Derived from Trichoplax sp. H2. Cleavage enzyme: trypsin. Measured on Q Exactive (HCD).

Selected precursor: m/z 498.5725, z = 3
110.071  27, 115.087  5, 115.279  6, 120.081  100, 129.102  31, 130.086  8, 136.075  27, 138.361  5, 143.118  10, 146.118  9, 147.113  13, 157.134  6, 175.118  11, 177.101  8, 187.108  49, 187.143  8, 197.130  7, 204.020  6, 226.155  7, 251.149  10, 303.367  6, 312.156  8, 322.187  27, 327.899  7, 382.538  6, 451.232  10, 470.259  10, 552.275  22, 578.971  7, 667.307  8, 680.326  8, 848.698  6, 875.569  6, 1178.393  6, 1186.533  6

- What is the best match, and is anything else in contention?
  DVLHTGGFDTEFR
Estimated confidence: 0.99

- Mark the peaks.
  110.071 -> Imm-H, 120.081 -> Imm-F, 175.118 -> y1, 187.108 -> a2, 251.149 -> internal-LH, 312.156 -> b6²⁺, 322.187 -> y2, 451.232 -> y3, 552.275 -> y4, 667.307 -> y5, 680.326 -> b7

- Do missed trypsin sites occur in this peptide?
  The peptide contains none.

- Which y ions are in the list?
  y1, y2, y3, y4 and y5.